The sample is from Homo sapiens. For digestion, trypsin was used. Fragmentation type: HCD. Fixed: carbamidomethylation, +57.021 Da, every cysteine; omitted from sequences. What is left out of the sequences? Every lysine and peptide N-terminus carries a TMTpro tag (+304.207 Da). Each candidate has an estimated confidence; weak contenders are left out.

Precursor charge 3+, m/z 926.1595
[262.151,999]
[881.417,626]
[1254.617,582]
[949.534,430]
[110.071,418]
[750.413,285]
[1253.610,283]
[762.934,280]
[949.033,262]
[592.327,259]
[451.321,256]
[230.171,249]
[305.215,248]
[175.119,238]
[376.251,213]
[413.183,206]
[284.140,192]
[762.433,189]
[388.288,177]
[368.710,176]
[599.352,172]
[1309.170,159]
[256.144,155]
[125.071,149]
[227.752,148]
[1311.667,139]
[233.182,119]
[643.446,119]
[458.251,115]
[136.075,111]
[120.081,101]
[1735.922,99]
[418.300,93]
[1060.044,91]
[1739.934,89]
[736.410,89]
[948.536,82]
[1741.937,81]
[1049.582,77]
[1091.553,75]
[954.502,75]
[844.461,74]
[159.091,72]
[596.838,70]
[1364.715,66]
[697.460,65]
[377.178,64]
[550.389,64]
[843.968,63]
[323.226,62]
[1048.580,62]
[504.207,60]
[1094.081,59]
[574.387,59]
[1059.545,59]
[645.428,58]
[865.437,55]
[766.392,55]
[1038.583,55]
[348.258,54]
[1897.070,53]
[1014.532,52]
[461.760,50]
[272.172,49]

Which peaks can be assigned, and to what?
175.119 [y1], 262.151 [y2], 377.178 [y3], 750.413 [y6], 865.437 [y7], 1253.610 [y10], 948.536 [y13++], 376.251 [b1], 592.327 [b3], 766.392 [b5], 881.417 [b6], 1091.553 [b8], 762.433 [b9++], 348.258 [a1], 504.207 [internal-PYQD], 643.446 [internal-PLK], 120.081 [immonium F], 136.075 [immonium Y], 305.215 [whole tag], 762.934 [b9++ isotope]

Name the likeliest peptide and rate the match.
ATDSSDPLKPYQDFIIDSR (secure, 99%)

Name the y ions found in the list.
y1, y2, y3, y6, y7, y10 and y13.